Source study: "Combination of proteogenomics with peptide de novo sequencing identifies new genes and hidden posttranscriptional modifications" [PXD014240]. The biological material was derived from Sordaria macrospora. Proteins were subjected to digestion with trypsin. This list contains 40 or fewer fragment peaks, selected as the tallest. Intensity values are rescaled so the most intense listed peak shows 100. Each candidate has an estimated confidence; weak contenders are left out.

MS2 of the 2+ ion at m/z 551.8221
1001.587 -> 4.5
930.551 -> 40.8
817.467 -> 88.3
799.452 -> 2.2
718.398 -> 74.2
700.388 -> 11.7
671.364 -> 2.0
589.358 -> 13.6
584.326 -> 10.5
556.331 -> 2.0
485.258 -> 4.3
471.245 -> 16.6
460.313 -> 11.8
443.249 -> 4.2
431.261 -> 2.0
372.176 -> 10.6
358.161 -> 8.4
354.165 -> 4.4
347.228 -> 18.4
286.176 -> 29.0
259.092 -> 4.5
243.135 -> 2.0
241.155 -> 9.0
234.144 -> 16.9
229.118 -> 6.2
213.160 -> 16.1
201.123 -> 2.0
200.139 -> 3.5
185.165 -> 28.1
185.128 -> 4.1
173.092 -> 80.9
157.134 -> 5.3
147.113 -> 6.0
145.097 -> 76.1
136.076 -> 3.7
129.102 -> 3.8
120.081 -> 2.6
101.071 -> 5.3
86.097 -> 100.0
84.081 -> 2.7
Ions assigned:
147.11: y(1)+
234.14: y(2)+
347.23: y(3)+
460.31: y(4)+
589.36: y(5)+
718.40: y(6)+
817.47: y(7)+
930.55: y(8)+
1001.59: y(9)+
173.09: b(2)+
286.18: b(3)+
129.10: y(1)-H2O+
700.39: y(6)-H2O+
799.45: y(7)-H2O+
145.10: a(2)+
157.13: internal AI-CO
185.13: internal AI
185.17: internal IV-CO
201.12: internal LS
213.16: internal IV
229.12: internal VE
243.14: internal EL
259.09: internal EE
354.17: internal EEL-H2O
358.16: internal VEE
372.18: internal EEL
443.25: internal ELLS
471.25: internal IVEE
485.26: internal EELL
84.08: immonium K-NH3
86.10: immonium L/I
ID: TAIVEELLSK [confident]
Chemical formula: C49H87N11O17 | Order not fixed by the main ion series: none